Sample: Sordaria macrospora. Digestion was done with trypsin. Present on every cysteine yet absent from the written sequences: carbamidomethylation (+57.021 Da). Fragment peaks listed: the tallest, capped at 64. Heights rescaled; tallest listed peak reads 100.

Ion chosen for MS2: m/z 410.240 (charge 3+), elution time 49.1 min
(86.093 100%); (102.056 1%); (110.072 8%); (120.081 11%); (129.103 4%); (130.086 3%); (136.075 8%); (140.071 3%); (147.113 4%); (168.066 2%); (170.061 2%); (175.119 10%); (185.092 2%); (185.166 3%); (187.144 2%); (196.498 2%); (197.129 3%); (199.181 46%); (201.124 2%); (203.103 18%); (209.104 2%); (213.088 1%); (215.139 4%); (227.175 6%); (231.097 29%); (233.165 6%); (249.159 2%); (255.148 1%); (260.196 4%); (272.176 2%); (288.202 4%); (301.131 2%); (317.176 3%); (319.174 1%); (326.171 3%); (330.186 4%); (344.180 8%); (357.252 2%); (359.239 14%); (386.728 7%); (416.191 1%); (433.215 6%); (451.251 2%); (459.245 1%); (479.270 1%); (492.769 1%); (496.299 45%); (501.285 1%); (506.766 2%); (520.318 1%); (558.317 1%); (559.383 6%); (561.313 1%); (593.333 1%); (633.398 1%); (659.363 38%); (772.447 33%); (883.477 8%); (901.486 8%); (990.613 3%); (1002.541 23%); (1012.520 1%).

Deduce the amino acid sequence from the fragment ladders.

Precursor m/z = 410.240, charge = 3+, neutral mass = 1227.698 Da.

y ions read from the C-terminal end; the starting point is water plus a proton (19.018):
y1 175.119: +156.101 = R
y2 288.202: +113.083 = L/I
y3 359.239: +71.037 = A
y4 496.299: +137.060 = H
y5 659.363: +163.064 = Y
y6 772.447: +113.084 = L/I
y7 901.486: +129.039 = E
y8 1002.541: +101.055 = T
From the last y ion to the intact peptide (MH+): 226.16 = maybe L/I + L/I

Reading, N- to C-terminus: <gap 226.16>TELYHALR (unresolved stretches are given as masses). Any L could be I.

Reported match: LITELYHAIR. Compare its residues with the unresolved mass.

226.16 Da is LI, whose residues add up to 226.168.
Total: 1227.698 Da calculated, 1227.698 Da from the precursor.

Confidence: confident
Explained peaks:
102.056,imm(E)
110.072,imm(H)
136.075,imm(Y)
175.119,y1
187.144,int IT-28
197.129,int IT-18
199.181,a2
203.103,int TE-28
209.104,int HA
213.088,int TE-18
215.139,int IT
227.175,b2
231.097,int TE
288.202,y2
301.131,int YH
326.171,int ITE-18
330.186,y5(2+)
344.180,int ITE
359.239,y3
386.728,y6(2+)
451.251,y7(2+)
479.270,y4-17
492.769,y8-18(2+)
496.299,y4
558.317,y9(2+)
659.363,y5
772.447,y6
883.477,y7-18
901.486,y7
1002.541,y8